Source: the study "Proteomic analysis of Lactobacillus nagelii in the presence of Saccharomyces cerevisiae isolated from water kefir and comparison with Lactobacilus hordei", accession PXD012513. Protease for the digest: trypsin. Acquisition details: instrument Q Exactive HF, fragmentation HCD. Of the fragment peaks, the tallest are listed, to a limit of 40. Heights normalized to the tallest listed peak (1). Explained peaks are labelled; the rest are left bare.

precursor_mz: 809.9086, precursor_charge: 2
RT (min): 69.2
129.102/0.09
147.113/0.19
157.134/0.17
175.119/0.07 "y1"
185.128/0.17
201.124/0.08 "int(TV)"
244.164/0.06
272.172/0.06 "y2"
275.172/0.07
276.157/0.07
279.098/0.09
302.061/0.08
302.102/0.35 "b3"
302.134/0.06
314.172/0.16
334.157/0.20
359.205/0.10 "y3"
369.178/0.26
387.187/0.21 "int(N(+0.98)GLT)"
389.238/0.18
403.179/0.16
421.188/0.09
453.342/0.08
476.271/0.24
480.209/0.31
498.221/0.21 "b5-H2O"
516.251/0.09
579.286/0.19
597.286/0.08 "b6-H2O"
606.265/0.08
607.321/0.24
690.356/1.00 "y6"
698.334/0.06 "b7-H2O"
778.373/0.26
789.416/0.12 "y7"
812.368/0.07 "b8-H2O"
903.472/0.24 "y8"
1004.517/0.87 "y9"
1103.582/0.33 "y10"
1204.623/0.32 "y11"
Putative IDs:
  EN(+0.98)GLTVTNVPAYSPR	0.95
PTMs: deamidation on N2 | Calculated monoisotopic mass: 1617.7999 Da | Explained intensity: 54% | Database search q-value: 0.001 | Protein's organism: Liquorilactobacillus hordei | Precursor neutral mass: 1617.803 Da | Stretches of unproven order: E1-G3, P10-Y12